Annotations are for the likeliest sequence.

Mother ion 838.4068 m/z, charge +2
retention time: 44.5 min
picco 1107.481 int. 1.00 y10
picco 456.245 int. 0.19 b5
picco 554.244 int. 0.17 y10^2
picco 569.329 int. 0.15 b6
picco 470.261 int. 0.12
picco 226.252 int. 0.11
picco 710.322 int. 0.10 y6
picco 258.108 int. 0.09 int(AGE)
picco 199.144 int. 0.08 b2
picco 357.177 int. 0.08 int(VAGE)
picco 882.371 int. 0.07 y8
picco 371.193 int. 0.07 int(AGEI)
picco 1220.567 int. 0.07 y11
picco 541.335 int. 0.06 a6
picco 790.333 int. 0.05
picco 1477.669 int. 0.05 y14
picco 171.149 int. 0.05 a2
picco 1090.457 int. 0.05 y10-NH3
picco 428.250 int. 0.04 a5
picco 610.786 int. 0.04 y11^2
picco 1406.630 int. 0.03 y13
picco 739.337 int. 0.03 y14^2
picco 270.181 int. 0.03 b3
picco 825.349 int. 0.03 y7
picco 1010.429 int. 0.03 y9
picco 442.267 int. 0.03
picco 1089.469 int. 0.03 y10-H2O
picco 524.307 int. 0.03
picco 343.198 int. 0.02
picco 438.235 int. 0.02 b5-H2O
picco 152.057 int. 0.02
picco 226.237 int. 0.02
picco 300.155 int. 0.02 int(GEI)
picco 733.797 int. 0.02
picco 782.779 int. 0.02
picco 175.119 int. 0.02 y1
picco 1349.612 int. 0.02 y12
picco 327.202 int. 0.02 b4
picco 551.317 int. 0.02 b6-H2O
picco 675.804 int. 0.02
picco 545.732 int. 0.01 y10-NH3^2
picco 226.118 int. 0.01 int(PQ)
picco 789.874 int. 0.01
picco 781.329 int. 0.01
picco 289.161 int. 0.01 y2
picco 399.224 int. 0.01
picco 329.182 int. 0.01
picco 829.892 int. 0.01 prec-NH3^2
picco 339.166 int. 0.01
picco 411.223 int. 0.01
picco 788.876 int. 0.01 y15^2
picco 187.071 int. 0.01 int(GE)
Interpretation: VVAGEIPQGN(deam)GNSYNR (confidence 98%)
Modified residues: deamidation on N10; Cleavages seen: 12 of 15; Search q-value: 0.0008; Measured neutral mass: 1674.799 Da; Order taken from the database: G11-Y14

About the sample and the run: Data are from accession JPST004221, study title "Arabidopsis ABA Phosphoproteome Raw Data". The origin of the sample is Arabidopsis thaliana. Digestion was done with trypsin. Tandem mass spectra were obtained on Q Exactive by means of HCD fragmentation.